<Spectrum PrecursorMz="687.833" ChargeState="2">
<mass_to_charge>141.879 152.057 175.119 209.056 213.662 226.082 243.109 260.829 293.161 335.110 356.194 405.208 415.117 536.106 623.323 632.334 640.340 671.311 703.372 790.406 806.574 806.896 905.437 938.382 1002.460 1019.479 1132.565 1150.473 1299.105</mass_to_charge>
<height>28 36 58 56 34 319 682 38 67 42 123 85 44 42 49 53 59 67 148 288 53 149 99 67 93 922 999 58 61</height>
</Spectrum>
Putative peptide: NQLNDSANLTER
Chance of being right: 99%
Competing matches: none
PTMs: none
Chemical formula: C54H91N19O23
Calculated mass: 1373.6535 Da
Bonds covered: 8 of 11
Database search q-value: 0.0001
From protein: Pseudouridylate synthase PUS7L (Pus7l, Q8CE46)
Protein's organism: Mus musculus
Measured neutral mass: 1373.651 Da
Order not shown by the fragments: N1-Q2, N8-L9, T10-E11
Assigned peaks:
  175.119 y1
  405.208 y3
  632.334 y5
  703.372 y6
  790.406 y7
  905.437 y8
  1019.479 y9
  1132.565 y10
  243.109 b2
  356.194 b3
  1002.460 y9-NH3
  226.082 b2-NH3

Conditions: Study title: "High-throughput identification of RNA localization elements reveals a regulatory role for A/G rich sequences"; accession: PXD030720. The sample material stems from Mus musculus. Sample conditions: material: RNA pull-down eluate from differentiated neuronal cell lysate; extract: desthiobiotinylated RNA affinity purification. Cleavage enzyme: trypsin. Mass spectrometer used: Q Exactive HF. Multiply charged fragments may be listed at their singly charged m/z, since the data were charge-deconvoluted.